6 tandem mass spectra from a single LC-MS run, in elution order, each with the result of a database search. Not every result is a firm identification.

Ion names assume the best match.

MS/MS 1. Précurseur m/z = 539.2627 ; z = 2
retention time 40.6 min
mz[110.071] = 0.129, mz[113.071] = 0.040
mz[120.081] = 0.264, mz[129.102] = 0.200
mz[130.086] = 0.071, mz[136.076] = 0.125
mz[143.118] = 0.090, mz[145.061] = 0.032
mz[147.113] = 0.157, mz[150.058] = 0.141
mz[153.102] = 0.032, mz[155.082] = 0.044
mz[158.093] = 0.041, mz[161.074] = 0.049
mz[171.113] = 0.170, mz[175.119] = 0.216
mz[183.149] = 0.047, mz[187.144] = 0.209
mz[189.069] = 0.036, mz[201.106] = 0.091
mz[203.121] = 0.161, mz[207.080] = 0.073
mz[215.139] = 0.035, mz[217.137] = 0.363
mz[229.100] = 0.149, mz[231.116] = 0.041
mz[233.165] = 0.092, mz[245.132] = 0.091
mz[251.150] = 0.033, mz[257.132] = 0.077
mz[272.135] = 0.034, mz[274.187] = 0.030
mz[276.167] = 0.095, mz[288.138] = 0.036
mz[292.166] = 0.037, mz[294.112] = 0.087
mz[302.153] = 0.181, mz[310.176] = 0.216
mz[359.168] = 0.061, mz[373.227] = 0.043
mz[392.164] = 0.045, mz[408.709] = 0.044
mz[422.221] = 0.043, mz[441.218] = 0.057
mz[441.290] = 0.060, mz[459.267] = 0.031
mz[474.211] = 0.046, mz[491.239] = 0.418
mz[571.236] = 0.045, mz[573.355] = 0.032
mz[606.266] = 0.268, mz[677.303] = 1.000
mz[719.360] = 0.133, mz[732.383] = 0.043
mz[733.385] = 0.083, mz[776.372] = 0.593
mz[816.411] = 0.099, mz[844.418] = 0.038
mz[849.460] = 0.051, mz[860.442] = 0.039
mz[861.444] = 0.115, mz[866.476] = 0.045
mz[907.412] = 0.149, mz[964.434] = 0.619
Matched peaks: 143.118 -> a2, 153.102 -> b2-H2O, 158.093 -> y1-NH3, 161.074 -> int. GM-CO, 171.113 -> b2, 175.119 -> y1, 189.069 -> int. GM, 203.121 -> int. MV-CO, 231.116 -> int. MV, 274.187 -> y2, 288.138 -> int. GMV, 302.153 -> b3, 474.211 -> y4-NH3, 491.239 -> y4, 606.266 -> y5, 677.303 -> y6, 776.372 -> y7, 907.412 -> y8, 964.434 -> y9
Rank 1: LGMVADC[+57.0215]GVR
Confidence in the match: 99%
Formula: C43H76N14O14S2; Mass error: +0.1 ppm; Bond coverage: 8 of 9

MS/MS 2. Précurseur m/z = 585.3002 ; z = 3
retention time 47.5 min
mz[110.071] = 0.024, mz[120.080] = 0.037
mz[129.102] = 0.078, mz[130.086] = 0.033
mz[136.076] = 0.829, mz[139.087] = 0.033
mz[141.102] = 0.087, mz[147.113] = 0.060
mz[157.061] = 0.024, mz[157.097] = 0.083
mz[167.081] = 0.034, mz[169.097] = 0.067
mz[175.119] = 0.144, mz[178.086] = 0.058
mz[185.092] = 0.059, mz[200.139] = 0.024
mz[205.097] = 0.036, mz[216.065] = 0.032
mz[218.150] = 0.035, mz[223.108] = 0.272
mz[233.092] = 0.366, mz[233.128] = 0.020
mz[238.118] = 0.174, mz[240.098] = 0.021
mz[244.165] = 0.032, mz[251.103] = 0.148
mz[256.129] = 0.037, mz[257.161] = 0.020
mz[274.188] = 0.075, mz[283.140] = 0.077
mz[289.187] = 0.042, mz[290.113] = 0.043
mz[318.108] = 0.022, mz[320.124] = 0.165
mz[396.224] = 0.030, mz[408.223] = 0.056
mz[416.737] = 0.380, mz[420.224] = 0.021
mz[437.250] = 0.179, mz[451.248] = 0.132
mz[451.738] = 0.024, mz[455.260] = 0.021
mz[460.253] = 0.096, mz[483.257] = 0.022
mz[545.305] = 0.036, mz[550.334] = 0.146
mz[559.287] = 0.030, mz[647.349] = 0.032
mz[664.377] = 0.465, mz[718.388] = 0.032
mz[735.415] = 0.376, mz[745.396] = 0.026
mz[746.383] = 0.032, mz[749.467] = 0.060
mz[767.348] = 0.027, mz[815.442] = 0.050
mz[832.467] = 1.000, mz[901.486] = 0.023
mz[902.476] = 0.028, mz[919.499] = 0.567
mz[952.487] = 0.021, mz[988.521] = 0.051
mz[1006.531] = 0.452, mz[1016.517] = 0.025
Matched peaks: 129.102 -> int. GV-CO, 136.076 -> immonium Y, 141.102 -> int. PA-CO, 157.097 -> int. GV, 167.081 -> int. SP-H2O, 169.097 -> int. PA, 175.119 -> y1, 185.092 -> int. SP, 223.108 -> int. YS-CO, 233.092 -> int. YS-H2O, 238.118 -> int. SPA-H2O, 251.103 -> int. YS, 256.129 -> int. SPA, 257.161 -> y2-NH3, 274.188 -> y2, 283.140 -> int. PAN, 396.224 -> int. PANL, 408.223 -> y7-NH3^2+, 416.737 -> y7^2+, 420.224 -> y3-NH3, 437.250 -> y3, 451.248 -> y8-H2O^2+, 451.738 -> y8-NH3^2+, 460.253 -> y8^2+, 550.334 -> y4, 559.287 -> int. PANLY, 647.349 -> y5-NH3, 664.377 -> y5, 718.388 -> y6-NH3, 735.415 -> y6, 815.442 -> y7-NH3, 832.467 -> y7, 901.486 -> y8-H2O, 902.476 -> y8-NH3, 919.499 -> y8, 988.521 -> y9-H2O, 1006.531 -> y9
Rank 1: NSAGVRYSSPANLYVR
Confidence in the match: 90%
Formula: C76H120N24O24; Mass error: -6.8 ppm; Bond coverage: 9 of 15

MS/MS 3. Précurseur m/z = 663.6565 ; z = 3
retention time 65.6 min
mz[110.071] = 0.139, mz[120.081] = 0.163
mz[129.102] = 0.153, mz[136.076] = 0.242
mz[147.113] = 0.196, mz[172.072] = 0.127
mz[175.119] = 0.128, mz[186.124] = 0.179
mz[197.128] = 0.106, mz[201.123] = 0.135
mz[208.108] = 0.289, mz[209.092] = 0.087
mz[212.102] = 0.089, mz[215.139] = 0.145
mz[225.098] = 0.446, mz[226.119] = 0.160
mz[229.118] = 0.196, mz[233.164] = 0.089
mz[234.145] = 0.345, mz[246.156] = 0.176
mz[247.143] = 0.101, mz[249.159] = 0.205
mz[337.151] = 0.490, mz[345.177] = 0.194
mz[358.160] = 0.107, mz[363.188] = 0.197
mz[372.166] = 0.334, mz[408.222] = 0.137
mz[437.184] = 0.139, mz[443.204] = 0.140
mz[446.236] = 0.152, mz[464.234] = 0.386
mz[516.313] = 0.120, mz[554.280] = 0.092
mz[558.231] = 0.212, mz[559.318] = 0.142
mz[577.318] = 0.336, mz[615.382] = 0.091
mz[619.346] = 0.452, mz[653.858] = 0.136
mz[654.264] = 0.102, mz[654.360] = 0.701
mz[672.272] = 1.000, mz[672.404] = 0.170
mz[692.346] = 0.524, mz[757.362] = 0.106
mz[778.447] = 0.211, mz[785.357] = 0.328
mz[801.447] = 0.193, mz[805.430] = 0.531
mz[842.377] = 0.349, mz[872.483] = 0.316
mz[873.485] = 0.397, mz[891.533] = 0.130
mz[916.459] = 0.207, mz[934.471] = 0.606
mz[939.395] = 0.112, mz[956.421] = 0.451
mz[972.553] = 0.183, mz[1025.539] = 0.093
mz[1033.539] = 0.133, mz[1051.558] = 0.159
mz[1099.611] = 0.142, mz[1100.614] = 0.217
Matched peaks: 110.071 -> immonium H, 120.081 -> immonium F, 129.102 -> y1-H2O, 147.113 -> y1, 172.072 -> int. GN, 197.128 -> int. LT-H2O, 201.123 -> int. VE-CO, 215.139 -> int. LT, 225.098 -> b2, 229.118 -> int. VE, 234.145 -> y2, 345.177 -> y3-H2O, 358.160 -> int. EID, 363.188 -> y3, 372.166 -> b3, 443.204 -> b4, 464.234 -> y4, 558.231 -> b5, 577.318 -> y5, 654.264 -> b6-H2O, 672.272 -> b6, 692.346 -> y6, 757.362 -> a7, 785.357 -> b7, 805.430 -> y7, 842.377 -> b8, 916.459 -> y8-H2O, 934.471 -> y8, 939.395 -> b9-NH3, 956.421 -> b9, 1033.539 -> y9
Rank 1: SHFADNLGNVEIDLTESK
Confidence in the match: 99%
Formula: C85H133N23O32; Mass error: -0.5 ppm; Bond coverage: 16 of 17

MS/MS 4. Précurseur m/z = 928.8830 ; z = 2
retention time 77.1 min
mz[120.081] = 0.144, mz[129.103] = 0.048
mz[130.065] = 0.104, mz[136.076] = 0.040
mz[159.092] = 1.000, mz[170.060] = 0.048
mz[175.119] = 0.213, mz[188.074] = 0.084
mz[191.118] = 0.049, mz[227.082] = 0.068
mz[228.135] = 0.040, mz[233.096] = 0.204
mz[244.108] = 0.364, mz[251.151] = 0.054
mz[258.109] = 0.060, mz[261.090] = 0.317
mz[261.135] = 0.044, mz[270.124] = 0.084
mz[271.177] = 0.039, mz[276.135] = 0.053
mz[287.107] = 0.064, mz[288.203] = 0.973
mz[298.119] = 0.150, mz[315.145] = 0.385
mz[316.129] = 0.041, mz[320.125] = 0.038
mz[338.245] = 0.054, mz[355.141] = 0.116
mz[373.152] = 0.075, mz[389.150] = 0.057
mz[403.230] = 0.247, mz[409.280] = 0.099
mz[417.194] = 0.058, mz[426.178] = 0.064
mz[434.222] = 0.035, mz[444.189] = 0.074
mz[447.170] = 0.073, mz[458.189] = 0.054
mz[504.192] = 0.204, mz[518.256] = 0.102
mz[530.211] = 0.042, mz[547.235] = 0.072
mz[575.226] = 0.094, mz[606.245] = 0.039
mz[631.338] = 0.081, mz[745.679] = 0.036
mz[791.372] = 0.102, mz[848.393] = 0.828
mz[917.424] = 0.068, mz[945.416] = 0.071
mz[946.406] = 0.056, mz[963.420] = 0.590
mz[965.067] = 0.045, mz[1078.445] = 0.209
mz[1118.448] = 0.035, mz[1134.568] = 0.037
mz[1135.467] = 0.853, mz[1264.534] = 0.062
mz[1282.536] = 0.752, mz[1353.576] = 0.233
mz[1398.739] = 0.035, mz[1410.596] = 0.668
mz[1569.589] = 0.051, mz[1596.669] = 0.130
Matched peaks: 120.081 -> immonium F, 159.092 -> immonium W, 175.119 -> y1, 233.096 -> a2, 244.108 -> int. WG, 261.090 -> b2, 271.177 -> y2-NH3, 276.135 -> int. GAF, 288.203 -> y2, 298.119 -> int. EW-H2O, 315.145 -> int. WGA, 316.129 -> int. EW, 320.125 -> int. FGD, 355.141 -> int. EWG-H2O, 373.152 -> int. EWG, 389.150 -> int. C[+57.0215]LD, 403.230 -> y3, 444.189 -> int. EWGA, 447.170 -> b3, 504.192 -> b4, 518.256 -> y4, 547.235 -> a5, 575.226 -> b5, 631.338 -> y5, 791.372 -> y6, 848.393 -> y7, 945.416 -> y8-H2O, 963.420 -> y8, 1078.445 -> y9, 1118.448 -> y10-NH3, 1135.467 -> y10, 1264.534 -> y11-H2O, 1282.536 -> y11, 1353.576 -> y12, 1410.596 -> y13, 1596.669 -> y14
Rank 1: MEWGAFGDN[+0.9840]GC[+57.0215]LDDIR
Confidence in the match: 99%
Formula: C78H113N21O28S2; Mass error: +0.5 ppm; Bond coverage: 14 of 15

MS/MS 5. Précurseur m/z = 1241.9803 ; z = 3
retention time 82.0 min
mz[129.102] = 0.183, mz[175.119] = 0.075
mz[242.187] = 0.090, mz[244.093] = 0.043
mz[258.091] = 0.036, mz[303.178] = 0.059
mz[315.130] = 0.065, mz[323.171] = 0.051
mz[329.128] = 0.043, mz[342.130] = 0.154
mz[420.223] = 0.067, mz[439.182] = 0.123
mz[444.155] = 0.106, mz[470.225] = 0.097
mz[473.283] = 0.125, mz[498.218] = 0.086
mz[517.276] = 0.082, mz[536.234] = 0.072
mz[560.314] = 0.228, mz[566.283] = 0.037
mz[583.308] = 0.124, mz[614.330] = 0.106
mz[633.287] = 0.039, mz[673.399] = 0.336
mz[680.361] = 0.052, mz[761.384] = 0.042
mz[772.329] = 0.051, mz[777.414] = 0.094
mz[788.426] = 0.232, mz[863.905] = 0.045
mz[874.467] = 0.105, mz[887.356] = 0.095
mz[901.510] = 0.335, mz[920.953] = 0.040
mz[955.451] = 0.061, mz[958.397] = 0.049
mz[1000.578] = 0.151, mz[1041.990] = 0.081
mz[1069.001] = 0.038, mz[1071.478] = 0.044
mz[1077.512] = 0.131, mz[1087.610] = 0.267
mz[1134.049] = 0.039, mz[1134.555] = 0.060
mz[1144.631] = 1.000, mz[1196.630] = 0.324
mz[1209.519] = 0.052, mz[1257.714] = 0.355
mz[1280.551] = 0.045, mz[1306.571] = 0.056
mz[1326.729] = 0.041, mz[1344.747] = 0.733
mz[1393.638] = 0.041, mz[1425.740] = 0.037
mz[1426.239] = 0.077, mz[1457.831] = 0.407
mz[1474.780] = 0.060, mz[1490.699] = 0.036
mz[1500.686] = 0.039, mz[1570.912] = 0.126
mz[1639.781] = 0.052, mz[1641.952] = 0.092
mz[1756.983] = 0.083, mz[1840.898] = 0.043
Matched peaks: 175.119 -> y1, 242.187 -> b2, 244.093 -> int. QD, 258.091 -> int. PC[+57.0215], 303.178 -> y2, 315.130 -> int. QDA, 323.171 -> int. PPQ, 329.128 -> int. PC[+57.0215]A, 342.130 -> int. PDE, 420.223 -> int. PPPQ, 439.182 -> int. PDEP, 444.155 -> int. PC[+57.0215]AD, 470.225 -> int. KPDE, 473.283 -> y4, 517.276 -> int. PPPPQ, 536.234 -> int. PDEPP, 560.314 -> y5, 566.283 -> b5-NH3, 583.308 -> b5, 614.330 -> int. PPPPPQ, 633.287 -> int. PDEPPP, 673.399 -> y6, 680.361 -> b6, 777.414 -> b7, 788.426 -> y7, 863.905 -> b16^2+, 874.467 -> b8, 901.510 -> y8, 1000.578 -> y9, 1041.990 -> b19^2+, 1069.001 -> b20-NH3^2+, 1077.512 -> b20^2+, 1087.610 -> y10, 1134.049 -> b21^2+, 1134.555 -> b21^2+ M+1, 1144.631 -> y11, 1196.630 -> b11, 1257.714 -> y12, 1326.729 -> y13-H2O, 1344.747 -> y13, 1425.740 -> y27^2+, 1426.239 -> y27^2+ M+1, 1457.831 -> y14, 1570.912 -> y15, 1639.781 -> b15, 1641.952 -> y16, 1756.983 -> y17
Rank 1: LKPDEPPPPPQPC[+57.0215]ADSLQDALLSLGSVIDISGLQR
Confidence in the match: 99%
Formula: C163H267N43O54S; Mass error: +0.0 ppm; Bond coverage: 24 of 34

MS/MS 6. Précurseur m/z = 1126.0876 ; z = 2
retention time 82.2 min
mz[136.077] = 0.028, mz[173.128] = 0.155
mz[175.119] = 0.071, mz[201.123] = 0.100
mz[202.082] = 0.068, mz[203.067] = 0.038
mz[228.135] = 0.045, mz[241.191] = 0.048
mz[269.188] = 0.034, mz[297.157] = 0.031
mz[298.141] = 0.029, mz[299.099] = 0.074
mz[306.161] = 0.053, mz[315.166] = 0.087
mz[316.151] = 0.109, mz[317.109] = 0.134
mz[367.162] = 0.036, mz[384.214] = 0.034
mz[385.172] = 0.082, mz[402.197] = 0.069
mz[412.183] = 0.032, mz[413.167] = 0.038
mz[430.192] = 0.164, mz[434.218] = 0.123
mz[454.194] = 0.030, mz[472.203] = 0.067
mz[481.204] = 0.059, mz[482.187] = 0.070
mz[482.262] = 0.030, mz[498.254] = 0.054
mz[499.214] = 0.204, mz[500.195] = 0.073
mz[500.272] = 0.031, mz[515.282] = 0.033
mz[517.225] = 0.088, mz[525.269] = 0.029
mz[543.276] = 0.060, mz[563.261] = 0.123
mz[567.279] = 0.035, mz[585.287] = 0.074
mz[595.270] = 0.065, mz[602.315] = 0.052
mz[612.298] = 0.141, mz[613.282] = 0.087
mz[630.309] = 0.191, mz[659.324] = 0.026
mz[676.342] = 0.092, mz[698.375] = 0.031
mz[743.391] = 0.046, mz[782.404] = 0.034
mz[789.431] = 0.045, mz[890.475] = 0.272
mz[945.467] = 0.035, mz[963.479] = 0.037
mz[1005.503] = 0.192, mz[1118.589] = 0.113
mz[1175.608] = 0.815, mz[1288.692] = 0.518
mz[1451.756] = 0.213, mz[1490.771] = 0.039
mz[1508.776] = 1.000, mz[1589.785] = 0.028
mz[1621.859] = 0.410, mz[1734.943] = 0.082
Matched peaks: 136.077 -> immonium Y, 173.128 -> a2, 175.119 -> y1, 201.123 -> b2, 202.082 -> int. NS, 203.067 -> int. SN[+0.9840], 228.135 -> int. IN, 297.157 -> b3-H2O, 298.141 -> b3-NH3, 299.099 -> int. NSN[+0.9840]-H2O, 306.161 -> y2, 315.166 -> b3, 316.151 -> int. SN[+0.9840]L, 317.109 -> int. NSN[+0.9840], 385.172 -> b4-NH3, 402.197 -> b4, 430.192 -> int. INSN[+0.9840], 434.218 -> y3, 499.214 -> b5-H2O, 500.195 -> b5-NH3, 517.225 -> b5, 563.261 -> y4, 602.315 -> a6, 612.298 -> b6-H2O, 613.282 -> b6-NH3, 630.309 -> b6, 659.324 -> y5-NH3, 676.342 -> y5, 743.391 -> b7, 782.404 -> b8-H2O, 789.431 -> y6, 890.475 -> y7, 945.467 -> b9-H2O, 963.479 -> b9, 1005.503 -> y8, 1118.589 -> y9, 1175.608 -> y10, 1288.692 -> y11, 1451.756 -> y12, 1490.771 -> y13-H2O, 1508.776 -> y13, 1621.859 -> y14, 1734.943 -> y15
Rank 1: SINSN[+0.9840]LLGYIGIDTIIEQMR
Confidence in the match: 80%
Next best: SIN[+0.9840]SNLLGYIGIDTIIEQMR, 15%

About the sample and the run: Sample source (organism): Homo sapiens. Conditions of this sample: clinical group: histologically normal; time: adult; material: frontal cortex; extract: basic reversed-phase peptide fractionation; method: basic reversed-phase fractionation, LTQ Orbitrap Elite; fraction: 06. Fragmentation: HCD.